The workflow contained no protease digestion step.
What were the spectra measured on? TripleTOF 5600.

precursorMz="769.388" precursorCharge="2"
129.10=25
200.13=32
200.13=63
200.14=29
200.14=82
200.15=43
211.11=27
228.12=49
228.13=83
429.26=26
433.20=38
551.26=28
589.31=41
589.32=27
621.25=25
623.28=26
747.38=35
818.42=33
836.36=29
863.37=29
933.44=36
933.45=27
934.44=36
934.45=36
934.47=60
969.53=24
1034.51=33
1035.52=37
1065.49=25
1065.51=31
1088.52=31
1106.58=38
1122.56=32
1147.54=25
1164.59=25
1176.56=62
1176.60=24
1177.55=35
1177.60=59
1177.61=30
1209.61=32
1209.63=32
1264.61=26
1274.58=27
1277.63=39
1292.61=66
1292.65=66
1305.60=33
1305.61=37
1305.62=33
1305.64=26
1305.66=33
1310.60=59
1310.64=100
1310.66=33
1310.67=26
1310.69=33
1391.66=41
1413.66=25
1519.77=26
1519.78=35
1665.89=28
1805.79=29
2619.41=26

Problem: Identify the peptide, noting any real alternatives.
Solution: NITSSTCELSKQLN
Conf.: high

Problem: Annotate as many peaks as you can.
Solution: [(589.32, "y5"), (934.47, "y8"), (1035.52, "y9"), (1122.56, "y10"), (1209.61, "y11"), (1310.64, "y12"), (228.13, "b2"), (836.36, "b8"), (1164.59, "b11"), (1292.61, "b12"), (211.11, "b2-NH3"), (1147.54, "b11-NH3"), (1274.58, "b12-H2O"), (200.14, "a2")]